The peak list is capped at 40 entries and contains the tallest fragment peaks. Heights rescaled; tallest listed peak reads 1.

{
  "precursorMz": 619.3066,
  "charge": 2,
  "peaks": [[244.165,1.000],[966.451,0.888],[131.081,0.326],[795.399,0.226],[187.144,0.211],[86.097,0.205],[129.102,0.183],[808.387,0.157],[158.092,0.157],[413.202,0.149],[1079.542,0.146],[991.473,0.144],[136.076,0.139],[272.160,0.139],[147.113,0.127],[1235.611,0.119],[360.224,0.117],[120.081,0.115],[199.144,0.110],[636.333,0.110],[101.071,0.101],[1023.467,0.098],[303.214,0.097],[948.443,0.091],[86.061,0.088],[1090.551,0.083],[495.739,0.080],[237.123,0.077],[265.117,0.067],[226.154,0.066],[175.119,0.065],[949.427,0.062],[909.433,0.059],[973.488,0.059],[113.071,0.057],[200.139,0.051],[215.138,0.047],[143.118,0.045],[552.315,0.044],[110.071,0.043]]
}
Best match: (cam)-TLGTGDFENVK - doubtful
Measured neutral mass: 1236.599 Da
Peak annotations: {"147.113": "y1 +K", "360.224": "y3 +NV", "636.333": "y5 +FE", "808.387": "y7 +GD", "909.433": "y8 +T", "966.451": "y9 +G", "1079.542": "y10 +L", "272.160": "b2 +(cam)-TL", "129.102": "y1-H2O", "948.443": "y9-H2O", "949.427": "y9-NH3", "131.081": "a1", "244.165": "a2", "86.097": "imm L/I", "120.081": "imm F"}

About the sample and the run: The sample was sourced from Flavobacterium johnsoniae. Experimental condition: strain: CJ1827 (streptomycin-resistant derivative of ATCC 17061); material: cell lysate; medium: Casitone Yeast Extract (CYE); extract: anti-GFP co-immunoprecipitation after DSSO cross-linking. The peptides result from digestion with trypsin. The instrument used was Q Exactive Plus. Fragment m/z values are singly charged equivalents where a charge could be assigned, and as recorded otherwise.